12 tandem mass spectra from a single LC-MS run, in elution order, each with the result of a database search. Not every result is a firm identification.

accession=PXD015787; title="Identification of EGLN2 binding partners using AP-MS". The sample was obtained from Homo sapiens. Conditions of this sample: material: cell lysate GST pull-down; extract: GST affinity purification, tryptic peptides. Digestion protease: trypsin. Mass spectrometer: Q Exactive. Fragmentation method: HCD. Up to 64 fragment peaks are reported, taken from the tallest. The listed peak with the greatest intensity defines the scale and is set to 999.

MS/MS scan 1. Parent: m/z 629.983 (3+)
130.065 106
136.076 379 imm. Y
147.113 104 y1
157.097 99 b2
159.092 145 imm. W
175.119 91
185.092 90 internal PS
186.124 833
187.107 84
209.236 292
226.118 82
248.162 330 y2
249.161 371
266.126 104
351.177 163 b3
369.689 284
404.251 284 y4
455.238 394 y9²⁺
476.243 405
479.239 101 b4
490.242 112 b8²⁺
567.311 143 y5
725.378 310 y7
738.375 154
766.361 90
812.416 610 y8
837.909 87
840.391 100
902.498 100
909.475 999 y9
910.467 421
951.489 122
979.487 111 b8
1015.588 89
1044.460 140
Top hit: GVH[Carbamidomethyl]QKEGWPSSAYGVTK
Estimated probability: 35%
Alternatives: [Carbamidomethyl]-GVHQKEGWPSSAYGVTK 35%

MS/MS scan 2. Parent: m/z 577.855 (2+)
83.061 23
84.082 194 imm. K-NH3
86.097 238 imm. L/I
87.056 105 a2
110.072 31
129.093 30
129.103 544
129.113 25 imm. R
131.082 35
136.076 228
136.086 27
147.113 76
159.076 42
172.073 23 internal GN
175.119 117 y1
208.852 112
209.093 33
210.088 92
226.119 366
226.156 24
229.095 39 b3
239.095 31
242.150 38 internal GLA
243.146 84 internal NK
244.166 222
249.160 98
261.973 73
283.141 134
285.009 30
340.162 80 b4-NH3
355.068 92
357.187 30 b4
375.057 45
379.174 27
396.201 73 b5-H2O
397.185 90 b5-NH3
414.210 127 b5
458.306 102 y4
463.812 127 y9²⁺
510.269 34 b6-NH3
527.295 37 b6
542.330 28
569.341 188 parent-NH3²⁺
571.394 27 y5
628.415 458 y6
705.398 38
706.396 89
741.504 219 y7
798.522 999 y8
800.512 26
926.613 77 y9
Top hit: GGNKGIGLAIVR
Estimated probability: 99%
Elemental formula: C50H91N17O14; Intensity explained: 58%; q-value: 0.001; Source protein: Carbonyl reductase [NADPH] 1 (CBR1, P16152); Protein positions: 12-23; Taxon: Homo sapiens; Termini: one end was not made by the enzyme

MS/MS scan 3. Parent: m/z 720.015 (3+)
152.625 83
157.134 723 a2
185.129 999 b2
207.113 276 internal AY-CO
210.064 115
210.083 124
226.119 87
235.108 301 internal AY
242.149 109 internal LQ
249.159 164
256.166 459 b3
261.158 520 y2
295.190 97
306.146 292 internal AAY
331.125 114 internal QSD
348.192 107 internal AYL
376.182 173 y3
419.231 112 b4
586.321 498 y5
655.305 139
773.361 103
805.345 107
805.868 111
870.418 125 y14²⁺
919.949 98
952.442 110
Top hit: IAAYLQSDQFC[Carbamidomethyl]KM[Oxidation]PIN[Deamidated]NK
Estimated probability: 85%
Alternatives: IAAYLQSDQFC[Carbamidomethyl]KM[Oxidation]PINN[Deamidated]K 5%
Elemental formula: C94H148N24O30S2; Intensity explained: 78%; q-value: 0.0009; Source protein: Glutathione S-transferase Mu 3 (GSTM3, P21266); Protein positions: 198-215; Taxon: Homo sapiens

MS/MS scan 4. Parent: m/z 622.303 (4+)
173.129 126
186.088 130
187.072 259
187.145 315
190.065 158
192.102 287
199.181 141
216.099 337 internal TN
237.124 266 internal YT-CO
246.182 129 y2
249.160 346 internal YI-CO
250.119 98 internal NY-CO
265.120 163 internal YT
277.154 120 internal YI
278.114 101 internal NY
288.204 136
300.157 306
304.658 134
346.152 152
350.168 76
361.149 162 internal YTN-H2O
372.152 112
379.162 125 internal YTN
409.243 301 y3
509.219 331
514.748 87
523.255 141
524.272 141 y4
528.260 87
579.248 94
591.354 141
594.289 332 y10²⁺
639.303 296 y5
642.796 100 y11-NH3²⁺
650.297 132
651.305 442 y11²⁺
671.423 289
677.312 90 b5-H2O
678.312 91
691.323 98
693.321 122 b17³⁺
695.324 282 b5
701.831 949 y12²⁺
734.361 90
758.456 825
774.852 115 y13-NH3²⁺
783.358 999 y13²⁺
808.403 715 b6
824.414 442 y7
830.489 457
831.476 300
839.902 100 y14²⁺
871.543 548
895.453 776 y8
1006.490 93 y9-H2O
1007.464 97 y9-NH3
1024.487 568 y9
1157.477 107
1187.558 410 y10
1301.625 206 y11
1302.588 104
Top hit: C[Carbamidomethyl]K[Carbamyl]YISLIYTNYEAGKDDYVK
Estimated probability: 75%
Alternatives: [Carbamyl]-C[Carbamidomethyl]KYISLIYTNYEAGKDDYVK 10%
Source protein: Glutathione S-transferase P (GSTP1, P09211); Protein positions: 102-121; Taxon: Homo sapiens

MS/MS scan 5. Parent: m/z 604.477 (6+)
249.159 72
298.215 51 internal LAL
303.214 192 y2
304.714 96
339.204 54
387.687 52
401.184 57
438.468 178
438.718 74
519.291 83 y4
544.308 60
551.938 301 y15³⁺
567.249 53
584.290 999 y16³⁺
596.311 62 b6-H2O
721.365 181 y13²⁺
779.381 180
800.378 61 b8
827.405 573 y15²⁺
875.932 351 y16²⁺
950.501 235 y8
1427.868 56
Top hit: ATKSPEEGAETPVYLALLPPDAEGPHGQFVSEKR as its M+1 isotope
Estimated probability: 60%

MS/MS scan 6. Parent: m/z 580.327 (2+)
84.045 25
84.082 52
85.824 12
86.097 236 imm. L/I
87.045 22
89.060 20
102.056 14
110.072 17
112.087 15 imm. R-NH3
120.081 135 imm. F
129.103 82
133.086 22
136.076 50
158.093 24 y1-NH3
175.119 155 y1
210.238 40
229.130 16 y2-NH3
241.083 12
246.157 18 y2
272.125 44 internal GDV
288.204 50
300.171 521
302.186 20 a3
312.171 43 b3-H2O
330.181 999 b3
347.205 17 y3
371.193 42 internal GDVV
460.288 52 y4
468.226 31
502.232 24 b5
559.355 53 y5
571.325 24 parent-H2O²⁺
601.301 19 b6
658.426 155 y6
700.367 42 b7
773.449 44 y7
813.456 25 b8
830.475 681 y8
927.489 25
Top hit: LFS[Dehydrated]GDVVLTAR
Estimated probability: 85%
Elemental formula: C53H86N14O15; Intensity explained: 74%; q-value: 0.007; Source protein: Carbonyl reductase [NADPH] 1 (CBR1, P16152); Protein positions: 28-38; Taxon: Homo sapiens

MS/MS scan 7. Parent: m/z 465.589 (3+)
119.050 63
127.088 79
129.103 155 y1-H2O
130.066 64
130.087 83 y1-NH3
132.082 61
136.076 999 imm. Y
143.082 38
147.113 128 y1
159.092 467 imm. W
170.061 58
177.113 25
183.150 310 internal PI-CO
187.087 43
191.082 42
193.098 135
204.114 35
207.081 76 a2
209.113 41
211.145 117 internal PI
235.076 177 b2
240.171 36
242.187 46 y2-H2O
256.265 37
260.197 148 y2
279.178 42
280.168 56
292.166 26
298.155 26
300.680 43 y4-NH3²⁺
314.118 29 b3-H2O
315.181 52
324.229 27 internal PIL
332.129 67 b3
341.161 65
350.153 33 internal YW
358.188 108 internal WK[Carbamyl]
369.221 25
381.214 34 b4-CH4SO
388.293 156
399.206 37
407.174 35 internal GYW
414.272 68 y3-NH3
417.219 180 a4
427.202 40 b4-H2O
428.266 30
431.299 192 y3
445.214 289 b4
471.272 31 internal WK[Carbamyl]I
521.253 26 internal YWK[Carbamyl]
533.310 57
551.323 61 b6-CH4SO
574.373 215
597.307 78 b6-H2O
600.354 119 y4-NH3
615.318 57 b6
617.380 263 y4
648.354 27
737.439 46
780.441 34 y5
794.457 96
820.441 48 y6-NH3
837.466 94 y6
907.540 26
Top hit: M[Oxidation]SPILGYWK[Carbamyl]IK
Estimated probability: 90%
Elemental formula: C66H103N15O16S; Intensity explained: 73%; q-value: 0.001; Source protein: Glutathione S-transferase class-mu 26 kDa isozyme (P08515); Protein positions: 1-11; Taxon: Schistosoma japonicum

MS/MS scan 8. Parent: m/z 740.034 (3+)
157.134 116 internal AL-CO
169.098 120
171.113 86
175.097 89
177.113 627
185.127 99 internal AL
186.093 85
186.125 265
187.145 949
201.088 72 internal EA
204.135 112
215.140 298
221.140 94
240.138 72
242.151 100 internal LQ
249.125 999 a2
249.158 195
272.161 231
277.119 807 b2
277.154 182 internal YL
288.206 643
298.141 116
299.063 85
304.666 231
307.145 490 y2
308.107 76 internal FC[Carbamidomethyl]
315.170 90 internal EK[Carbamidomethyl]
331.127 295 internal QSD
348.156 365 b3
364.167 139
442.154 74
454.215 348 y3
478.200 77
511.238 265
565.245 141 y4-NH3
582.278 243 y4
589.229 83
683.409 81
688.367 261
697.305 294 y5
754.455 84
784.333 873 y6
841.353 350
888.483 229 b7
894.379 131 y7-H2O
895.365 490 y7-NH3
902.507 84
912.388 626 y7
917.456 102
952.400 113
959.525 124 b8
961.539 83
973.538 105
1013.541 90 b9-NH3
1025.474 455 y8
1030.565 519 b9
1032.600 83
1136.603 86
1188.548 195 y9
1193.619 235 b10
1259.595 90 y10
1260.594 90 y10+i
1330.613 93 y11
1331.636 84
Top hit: FEALEK[Carbamidomethyl]IAAYLQSDQFC[Carbamidomethyl]K
Estimated probability: 55%
Alternatives: FEALE[Carbamidomethyl]KIAAYLQSDQFC[Carbamidomethyl]K 20%

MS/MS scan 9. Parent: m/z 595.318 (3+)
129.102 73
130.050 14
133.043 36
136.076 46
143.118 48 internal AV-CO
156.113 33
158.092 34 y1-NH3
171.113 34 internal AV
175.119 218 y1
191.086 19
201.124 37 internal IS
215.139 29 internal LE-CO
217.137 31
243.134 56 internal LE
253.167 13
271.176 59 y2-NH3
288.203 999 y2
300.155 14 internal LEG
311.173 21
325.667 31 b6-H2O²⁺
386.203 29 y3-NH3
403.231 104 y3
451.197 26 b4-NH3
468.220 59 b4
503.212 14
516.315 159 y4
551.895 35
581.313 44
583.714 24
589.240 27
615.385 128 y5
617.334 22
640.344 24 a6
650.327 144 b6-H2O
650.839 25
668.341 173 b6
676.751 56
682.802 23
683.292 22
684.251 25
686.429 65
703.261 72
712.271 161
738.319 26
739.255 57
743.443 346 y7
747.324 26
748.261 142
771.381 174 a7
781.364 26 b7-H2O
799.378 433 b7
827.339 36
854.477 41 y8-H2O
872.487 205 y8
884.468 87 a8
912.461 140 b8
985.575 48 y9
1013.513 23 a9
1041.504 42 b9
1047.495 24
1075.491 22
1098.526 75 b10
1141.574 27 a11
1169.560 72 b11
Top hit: ERAE[Dehydrated]ISMLEGAVLDIR
Estimated probability: 40%
Alternatives: E[Dehydrated]RAEISMLEGAVLDIR 30%; ERAEIS[Dehydrated]MLEGAVLDIR 15%
Source protein: Glutathione S-transferase class-mu 26 kDa isozyme (P08515); Protein positions: 88-103; Taxon: Schistosoma japonicum

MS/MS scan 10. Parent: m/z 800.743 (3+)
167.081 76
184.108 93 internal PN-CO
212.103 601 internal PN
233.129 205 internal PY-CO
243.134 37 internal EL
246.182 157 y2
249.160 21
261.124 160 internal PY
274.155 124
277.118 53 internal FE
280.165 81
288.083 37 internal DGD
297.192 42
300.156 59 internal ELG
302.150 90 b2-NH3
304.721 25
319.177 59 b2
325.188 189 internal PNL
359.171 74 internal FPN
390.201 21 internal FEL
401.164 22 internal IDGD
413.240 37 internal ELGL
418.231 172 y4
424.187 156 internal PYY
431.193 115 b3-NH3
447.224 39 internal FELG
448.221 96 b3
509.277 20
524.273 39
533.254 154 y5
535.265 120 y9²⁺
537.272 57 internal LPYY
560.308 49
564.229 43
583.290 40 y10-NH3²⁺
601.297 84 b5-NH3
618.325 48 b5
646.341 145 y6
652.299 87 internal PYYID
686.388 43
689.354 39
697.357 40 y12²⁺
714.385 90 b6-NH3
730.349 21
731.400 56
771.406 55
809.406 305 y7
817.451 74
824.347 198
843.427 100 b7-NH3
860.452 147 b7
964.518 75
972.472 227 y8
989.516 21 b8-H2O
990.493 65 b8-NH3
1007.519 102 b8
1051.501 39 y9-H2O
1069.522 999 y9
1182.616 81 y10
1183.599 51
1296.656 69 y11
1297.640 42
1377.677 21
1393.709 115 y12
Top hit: [Carbamyl]-KFELGLEFPNLPYYIDGDVK
Estimated probability: 90%
Elemental formula: C114H166N24O33; Intensity explained: 82%; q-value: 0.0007; Source protein: Glutathione S-transferase class-mu 26 kDa isozyme (P08515); Protein positions: 45-64; Taxon: Schistosoma japonicum

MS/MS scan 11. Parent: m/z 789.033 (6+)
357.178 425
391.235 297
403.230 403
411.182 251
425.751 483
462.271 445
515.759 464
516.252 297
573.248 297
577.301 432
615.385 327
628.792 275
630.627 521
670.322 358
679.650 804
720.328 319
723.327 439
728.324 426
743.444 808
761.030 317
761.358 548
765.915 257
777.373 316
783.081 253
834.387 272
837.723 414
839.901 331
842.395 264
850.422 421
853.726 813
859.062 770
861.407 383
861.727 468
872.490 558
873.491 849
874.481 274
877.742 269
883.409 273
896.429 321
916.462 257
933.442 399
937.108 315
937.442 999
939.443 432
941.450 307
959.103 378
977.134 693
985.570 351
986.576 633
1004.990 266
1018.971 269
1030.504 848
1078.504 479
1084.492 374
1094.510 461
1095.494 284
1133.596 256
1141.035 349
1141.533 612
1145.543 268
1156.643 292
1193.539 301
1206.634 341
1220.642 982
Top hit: none found

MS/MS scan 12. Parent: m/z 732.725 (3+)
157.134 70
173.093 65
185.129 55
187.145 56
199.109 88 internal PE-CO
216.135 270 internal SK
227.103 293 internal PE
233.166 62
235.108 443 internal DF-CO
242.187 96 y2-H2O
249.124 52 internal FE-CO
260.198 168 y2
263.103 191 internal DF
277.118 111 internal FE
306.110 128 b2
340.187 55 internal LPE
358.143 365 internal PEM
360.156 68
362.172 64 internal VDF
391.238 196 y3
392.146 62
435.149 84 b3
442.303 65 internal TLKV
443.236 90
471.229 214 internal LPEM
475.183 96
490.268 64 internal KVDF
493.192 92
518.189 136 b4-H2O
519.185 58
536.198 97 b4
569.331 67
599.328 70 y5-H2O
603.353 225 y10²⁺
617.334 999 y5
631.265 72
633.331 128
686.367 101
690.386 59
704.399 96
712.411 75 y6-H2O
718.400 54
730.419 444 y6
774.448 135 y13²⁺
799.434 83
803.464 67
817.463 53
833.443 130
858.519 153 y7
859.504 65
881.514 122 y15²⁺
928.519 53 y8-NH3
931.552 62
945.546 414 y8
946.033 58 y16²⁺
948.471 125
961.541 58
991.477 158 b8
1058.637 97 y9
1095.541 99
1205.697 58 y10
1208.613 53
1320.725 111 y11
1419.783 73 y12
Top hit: [Carbamyl]-DFETLKVDFLSKLPEMLK
Estimated probability: 85%
Elemental formula: C101H162N22O30S; Intensity explained: 75%; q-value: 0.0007; Source protein: Glutathione S-transferase class-mu 26 kDa isozyme (P08515); Protein positions: 114-131; Taxon: Schistosoma japonicum